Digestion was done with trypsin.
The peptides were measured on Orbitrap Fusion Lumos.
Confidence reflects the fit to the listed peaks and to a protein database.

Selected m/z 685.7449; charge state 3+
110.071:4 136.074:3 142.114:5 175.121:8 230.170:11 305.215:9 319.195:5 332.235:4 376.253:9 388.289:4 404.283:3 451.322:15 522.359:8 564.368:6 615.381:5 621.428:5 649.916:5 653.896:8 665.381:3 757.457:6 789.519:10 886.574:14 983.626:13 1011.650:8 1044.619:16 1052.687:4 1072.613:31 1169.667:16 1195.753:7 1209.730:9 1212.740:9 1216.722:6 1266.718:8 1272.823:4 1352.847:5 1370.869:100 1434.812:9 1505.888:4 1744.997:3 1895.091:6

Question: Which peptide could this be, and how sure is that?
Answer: [TMTpro]-VGRPTGAEPPPAVAK[TMTpro]
Chance of being right: 0.99

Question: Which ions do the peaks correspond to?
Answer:
451.32: y1
522.36: y2
621.43: y3
789.52: y5
886.57: y6
983.63: y7
404.28: b1
1072.61: b8
1169.67: b9
1266.72: b10
1434.81: b12
1044.62: a8
305.22: whole tag

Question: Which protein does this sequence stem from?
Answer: Microtubule cross-linking factor 1 (Mtcl1, Q3UHU5), residues 141 to 155.

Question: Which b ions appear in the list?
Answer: b1, b8, b9, b10 and b12.

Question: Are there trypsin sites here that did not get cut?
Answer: None were missed.

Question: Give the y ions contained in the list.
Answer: y1, y2, y3, y5, y6 and y7.